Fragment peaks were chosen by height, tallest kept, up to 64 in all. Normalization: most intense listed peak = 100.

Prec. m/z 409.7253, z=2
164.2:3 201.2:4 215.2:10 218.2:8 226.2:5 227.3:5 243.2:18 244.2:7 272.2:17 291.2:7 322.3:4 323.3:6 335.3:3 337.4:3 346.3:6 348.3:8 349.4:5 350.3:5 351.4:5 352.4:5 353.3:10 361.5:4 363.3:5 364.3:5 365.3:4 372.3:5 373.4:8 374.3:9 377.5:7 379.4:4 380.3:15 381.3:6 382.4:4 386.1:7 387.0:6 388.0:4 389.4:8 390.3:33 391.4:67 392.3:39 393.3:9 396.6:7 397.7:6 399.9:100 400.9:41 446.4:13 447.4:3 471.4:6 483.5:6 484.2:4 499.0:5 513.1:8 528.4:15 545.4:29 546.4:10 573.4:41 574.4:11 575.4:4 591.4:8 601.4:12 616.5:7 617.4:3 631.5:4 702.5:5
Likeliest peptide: [Formyl]-VYGPGVAK (confidence 0.40)
Identified fragments: {"218.2": "y(2)", "374.3": "y(4)", "471.4": "y(5)", "528.4": "y(6)", "291.2": "b(2)", "348.3": "b(3)", "601.4": "b(6)", "201.2": "y(2)-NH3"}

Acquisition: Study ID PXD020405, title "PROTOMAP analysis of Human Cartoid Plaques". Material from Homo sapiens was analysed. Experimental condition: material: carotid atherosclerotic plaque tissue; clinical group: carotid atherosclerosis; method: SDS-PAGE in-gel tryptic digest, label-free LC-MS/MS; fraction: gel band 1. The digesting enzyme was trypsin. The data were collected using CID fragmentation. Fragments were measured at unit resolution, so match them within 0.5 m/z.